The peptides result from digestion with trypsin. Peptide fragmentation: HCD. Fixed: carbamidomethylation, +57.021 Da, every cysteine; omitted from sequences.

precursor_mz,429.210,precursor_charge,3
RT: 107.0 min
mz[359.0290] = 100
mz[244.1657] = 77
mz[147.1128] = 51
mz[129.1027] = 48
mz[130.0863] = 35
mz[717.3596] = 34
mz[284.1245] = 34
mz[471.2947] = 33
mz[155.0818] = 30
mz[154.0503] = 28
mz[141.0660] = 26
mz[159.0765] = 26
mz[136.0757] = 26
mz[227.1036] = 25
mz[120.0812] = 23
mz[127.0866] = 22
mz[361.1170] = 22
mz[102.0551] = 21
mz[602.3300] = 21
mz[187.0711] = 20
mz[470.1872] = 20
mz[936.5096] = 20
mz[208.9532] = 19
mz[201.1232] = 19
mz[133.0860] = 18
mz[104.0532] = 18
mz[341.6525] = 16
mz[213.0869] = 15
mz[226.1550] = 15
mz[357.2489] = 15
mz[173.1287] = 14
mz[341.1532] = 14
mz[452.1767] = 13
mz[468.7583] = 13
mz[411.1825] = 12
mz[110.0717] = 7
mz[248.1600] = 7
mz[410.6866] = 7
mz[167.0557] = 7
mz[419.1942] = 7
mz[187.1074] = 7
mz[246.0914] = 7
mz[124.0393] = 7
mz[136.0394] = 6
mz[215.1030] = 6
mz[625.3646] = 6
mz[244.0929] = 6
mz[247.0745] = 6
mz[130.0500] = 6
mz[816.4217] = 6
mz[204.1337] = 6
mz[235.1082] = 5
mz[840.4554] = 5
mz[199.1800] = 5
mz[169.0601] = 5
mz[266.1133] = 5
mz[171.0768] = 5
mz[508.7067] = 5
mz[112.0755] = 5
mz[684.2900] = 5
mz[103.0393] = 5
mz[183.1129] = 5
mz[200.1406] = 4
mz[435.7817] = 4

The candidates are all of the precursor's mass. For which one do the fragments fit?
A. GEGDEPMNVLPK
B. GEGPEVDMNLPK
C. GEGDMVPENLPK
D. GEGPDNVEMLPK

B

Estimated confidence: 0.99
What each peak is:
ion	m/z
immonium E	102.0551
immonium M	104.0532
y1-H2O	129.1027
y1-NH3	130.0863
y1	147.1128
a2	159.0765
b2-H2O	169.0601
b2	187.0711
y2-H2O	226.1550
b3	244.0929
y2	244.1657
int EGP-H2O	266.1133
int EGP	284.1245
y3	357.2489
int DMN	361.1170
b5-H2O	452.1767
b5	470.1872
y4	471.2947
y5	602.3300
b7	684.2900
y6	717.3596
y7	816.4217